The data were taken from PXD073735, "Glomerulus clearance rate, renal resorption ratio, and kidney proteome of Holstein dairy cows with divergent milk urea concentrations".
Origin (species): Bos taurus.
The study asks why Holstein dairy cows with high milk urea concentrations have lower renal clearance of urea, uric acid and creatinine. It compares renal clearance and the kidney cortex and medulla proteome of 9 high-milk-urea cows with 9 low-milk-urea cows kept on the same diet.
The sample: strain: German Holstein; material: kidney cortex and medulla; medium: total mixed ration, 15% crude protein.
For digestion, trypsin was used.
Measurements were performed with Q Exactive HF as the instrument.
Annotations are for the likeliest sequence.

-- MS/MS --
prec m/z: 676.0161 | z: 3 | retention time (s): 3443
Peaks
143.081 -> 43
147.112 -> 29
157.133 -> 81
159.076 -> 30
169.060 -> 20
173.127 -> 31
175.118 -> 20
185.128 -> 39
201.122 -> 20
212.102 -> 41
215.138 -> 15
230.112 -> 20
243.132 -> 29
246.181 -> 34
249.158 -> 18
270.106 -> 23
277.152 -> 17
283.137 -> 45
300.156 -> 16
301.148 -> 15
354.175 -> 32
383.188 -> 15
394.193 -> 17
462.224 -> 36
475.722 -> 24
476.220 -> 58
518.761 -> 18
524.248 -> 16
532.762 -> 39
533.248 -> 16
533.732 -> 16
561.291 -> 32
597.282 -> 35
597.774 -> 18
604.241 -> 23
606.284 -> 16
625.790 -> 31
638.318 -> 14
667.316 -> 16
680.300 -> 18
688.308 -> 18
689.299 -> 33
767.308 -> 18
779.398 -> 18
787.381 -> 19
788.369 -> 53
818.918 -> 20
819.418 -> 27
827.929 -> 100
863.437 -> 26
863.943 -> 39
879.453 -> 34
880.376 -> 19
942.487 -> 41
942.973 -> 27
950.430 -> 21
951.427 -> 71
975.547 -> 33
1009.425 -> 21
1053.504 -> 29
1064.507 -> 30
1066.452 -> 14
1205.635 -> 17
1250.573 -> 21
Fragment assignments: {"y1 +K": 147.112, "y2 +V": 246.181, "y3^2 +V": 173.127, "y8": 975.547, "y10 +TE": 1205.635, "y14^2": 779.398, "y15^2 +P": 827.929, "y16^2 +A": 863.437, "y18^2 +GT": 942.487, "b2 +AA": 143.081, "b4 +GT": 301.148, "y15-H2O^2": 818.918, "y15-NH3^2": 819.418, "b4-H2O": 283.137, "b5-H2O": 354.175, "int(AGT-H2O)": 212.102, "int(AGT)": 230.112, "y16^2 iso1": 863.943}
Proposed sequence: AAGTAPSGAHTEPWTFVVVK, 0.90
Mods: none | Theoretical neutral mass: 2025.0320 Da | Explained intensity: 33% | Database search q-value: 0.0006 | Taxon: Bos taurus | Residues whose order the peaks leave open: G3-T4, S7-H10, T11-E12, P13-V17